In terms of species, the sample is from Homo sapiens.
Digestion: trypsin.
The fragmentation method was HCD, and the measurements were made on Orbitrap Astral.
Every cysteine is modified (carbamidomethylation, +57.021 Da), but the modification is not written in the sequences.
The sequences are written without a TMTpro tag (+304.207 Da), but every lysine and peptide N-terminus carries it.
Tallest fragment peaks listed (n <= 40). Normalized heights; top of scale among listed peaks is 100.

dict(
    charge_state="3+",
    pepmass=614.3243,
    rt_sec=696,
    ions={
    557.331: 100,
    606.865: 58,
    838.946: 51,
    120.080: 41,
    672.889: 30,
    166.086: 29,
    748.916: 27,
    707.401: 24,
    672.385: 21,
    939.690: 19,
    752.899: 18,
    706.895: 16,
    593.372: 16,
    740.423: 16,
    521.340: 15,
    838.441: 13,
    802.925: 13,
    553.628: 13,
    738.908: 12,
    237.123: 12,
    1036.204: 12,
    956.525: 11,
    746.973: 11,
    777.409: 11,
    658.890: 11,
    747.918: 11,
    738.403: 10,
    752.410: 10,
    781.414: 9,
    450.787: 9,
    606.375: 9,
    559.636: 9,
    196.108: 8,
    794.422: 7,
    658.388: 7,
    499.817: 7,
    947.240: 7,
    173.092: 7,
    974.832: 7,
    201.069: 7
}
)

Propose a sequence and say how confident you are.
LVRPEVDVMCTAF
Match probability: 0.99

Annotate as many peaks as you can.
y1 at 166.086 | y2 at 237.123 | b6^2 at 499.817 | b7^2 at 557.331 | b8^2 at 606.865 | b9^2 at 672.385 | b11^2 at 802.925 | b12^2 at 838.441 | TA internal at 173.092 | Imm-F at 120.080 | b9^2+i at 672.889

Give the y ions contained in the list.
y1 and y2.

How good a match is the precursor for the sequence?
The theoretical m/z is 614.3255, which gives an error of -2.0 ppm.